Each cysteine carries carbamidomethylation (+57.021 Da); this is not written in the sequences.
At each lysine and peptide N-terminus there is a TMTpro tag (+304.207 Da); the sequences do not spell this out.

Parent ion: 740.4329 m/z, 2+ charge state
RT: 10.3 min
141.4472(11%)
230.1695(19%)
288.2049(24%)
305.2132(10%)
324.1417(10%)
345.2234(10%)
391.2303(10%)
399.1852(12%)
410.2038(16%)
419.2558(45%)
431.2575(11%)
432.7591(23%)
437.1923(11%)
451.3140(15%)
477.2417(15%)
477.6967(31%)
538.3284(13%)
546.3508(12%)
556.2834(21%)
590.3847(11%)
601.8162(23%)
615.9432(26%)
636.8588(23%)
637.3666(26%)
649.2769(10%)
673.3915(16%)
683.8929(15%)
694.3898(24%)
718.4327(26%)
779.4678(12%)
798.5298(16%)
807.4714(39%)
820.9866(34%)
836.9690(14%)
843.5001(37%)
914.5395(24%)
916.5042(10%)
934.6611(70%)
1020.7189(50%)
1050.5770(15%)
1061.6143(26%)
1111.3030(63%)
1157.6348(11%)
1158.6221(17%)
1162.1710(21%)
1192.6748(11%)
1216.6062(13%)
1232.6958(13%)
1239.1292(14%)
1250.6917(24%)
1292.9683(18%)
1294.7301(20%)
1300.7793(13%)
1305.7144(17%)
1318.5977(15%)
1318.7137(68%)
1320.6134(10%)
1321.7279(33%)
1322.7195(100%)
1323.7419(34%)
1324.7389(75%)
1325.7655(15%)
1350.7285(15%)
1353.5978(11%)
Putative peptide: NFAGILSQGLR, 0.99
Elemental formula: C60[13C]7H111N17[15N]2O18
Calculated mass: 1478.8530 Da
Precursor error: -1.2 ppm
Intensity explained: 20%
Bonds covered: 7 of 10
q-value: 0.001
Source protein: Poly [ADP-ribose] polymerase 1 (PARP1, P09874)
Measured neutral mass: 1478.851 Da
Peptide ends: one end was not made by the enzyme
Order taken from the database: L6-Q8, L10-R11
Marked peaks:
288.20  y2
345.22  y3
673.39  y6
843.50  y8
914.54  y9
1061.61  y10
419.26  b1
637.37  b3
694.39  b4
807.47  b5
1192.67  b9
538.33  a2
305.21  tag ion

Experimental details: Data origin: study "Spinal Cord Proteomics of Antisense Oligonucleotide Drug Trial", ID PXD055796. The origin of the sample is Homo sapiens. The sample: run type: fraction series; material: spinal cord tissue; extract: high-pH reversed-phase peptide fraction; fraction: 25. Digestion: trypsin. The mass spectrometer used was Orbitrap Astral, with HCD as the fragmentation method.